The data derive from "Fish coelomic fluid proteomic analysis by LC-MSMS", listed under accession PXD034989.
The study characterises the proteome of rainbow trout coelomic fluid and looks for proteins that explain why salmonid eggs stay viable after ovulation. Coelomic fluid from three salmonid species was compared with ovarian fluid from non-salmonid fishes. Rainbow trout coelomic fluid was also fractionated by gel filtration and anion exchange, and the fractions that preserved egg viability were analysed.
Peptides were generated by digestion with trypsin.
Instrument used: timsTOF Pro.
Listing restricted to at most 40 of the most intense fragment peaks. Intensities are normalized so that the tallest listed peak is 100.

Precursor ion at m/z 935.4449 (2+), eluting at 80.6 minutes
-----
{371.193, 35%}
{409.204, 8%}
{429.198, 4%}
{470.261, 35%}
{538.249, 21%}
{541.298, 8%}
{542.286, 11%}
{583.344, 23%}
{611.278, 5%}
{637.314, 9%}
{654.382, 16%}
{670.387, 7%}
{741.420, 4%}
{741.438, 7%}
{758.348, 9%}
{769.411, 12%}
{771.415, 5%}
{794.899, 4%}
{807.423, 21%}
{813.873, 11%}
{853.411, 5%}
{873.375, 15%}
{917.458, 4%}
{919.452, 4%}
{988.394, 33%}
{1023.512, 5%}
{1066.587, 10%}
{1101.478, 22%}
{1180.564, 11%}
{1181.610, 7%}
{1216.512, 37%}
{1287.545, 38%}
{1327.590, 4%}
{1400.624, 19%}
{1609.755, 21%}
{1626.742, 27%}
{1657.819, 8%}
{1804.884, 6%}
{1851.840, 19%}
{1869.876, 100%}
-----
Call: LEQVLADLDDFSYGER [99%]
Mods: none
Calculated monoisotopic mass: 1868.8792 Da
Share of listed intensity explained: 65%
Measured neutral mass: 1868.875 Da
Residues whose order the peaks leave open: L1-Q3, S12-R16
Fragment annotation:
* 371.193 = b3
* 470.261 = b4
* 583.344 = b5
* 611.278 = y5
* 654.382 = b6
* 758.348 = y6
* 769.411 = b7
* 873.375 = y7
* 988.394 = y8
* 1101.478 = y9
* 1216.512 = y10
* 1287.545 = y11
* 1400.624 = y12
* 1609.755 = y14-H2O
* 1869.876 = precursor
Likely co-fragmented peptide: LEGELM[+15.9949]NMQGLVEDFK/2 at m/z 934.95, with b4 429.198, y4 538.249, b5 542.286, y5 637.314, y7 807.423, y10 1180.564, y14 1626.742